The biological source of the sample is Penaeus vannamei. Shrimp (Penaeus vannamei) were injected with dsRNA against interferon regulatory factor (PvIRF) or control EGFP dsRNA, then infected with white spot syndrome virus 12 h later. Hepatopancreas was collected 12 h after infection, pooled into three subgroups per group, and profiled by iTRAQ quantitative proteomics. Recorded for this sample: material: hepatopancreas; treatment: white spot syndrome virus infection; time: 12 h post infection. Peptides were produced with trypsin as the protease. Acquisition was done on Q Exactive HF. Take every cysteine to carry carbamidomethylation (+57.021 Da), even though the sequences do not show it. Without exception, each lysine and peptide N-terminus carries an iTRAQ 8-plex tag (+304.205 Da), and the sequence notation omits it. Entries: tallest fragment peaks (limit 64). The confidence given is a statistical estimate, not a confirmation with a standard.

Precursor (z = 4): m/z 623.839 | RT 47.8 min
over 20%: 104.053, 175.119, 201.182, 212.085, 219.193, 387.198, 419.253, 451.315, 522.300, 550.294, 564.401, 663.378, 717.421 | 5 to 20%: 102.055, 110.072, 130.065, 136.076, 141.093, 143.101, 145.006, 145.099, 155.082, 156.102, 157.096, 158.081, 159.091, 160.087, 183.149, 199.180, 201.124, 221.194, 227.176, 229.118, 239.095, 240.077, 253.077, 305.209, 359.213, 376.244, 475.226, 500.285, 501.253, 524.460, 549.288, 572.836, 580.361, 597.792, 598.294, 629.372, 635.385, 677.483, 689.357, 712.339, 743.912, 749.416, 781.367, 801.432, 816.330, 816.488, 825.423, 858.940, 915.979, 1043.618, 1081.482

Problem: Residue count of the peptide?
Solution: 17 residues in total.

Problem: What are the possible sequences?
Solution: NMILDDGGDLTNLVHEK
Confidence in the match: firm, 99%

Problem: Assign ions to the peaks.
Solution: imm(E) = 102.055, imm(M) = 104.053, imm(H) = 110.072, int(IL-CO) = 199.180, int(LD-CO) = 201.124, int(IL) = 227.176, int(LD) = 229.118, y3++ = 359.213, b1 = 419.253, y1 = 451.315, a2 = 522.300, b2 = 550.294, y7++ = 572.836, y2 = 580.361, y8++ = 629.372, a3 = 635.385, b3 = 663.378, y3 = 717.421, y11++ = 743.912, y12++ = 801.432, y4 = 816.488, y13++ = 858.940, y6 = 1043.618

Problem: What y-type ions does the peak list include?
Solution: y1, y2, y3, y4, y6, y7, y8, y11, y12 and y13.